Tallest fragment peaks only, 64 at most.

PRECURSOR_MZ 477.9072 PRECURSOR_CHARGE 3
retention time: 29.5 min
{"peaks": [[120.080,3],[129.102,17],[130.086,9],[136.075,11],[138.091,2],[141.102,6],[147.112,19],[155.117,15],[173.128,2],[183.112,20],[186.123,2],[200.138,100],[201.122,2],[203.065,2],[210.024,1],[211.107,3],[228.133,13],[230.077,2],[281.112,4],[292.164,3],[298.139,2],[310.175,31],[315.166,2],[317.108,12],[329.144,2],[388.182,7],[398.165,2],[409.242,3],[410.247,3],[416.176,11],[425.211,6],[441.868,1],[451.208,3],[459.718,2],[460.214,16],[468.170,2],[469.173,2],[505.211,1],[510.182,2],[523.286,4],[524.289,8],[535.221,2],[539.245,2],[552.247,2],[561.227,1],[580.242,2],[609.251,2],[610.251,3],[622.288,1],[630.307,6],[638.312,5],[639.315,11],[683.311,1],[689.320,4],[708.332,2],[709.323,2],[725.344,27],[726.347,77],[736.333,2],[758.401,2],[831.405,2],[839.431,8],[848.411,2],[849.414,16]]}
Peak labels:
147.112	y1 +K
630.307	y6
292.164	b2 +KY
689.320	b6
129.102	y1-H2O
130.086	y1-NH3
186.123	y2-H2O
315.166	y3-H2O
136.075	imm Y
Likeliest peptide: KYGPNELPAEEGK
Posterior probability: 55%
Other possibilities: none of these (45%)
Observed mass: 1430.700 Da

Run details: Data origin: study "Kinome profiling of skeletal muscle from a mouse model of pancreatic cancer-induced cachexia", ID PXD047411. Sampled organism(s): Mus musculus. Recorded for this sample: strain: C57BL/6J; material: quadriceps muscle; extract: multiplexed kinase inhibitor bead enrichment. Protein digestion was performed with trypsin. Acquired on Q Exactive HF with HCD.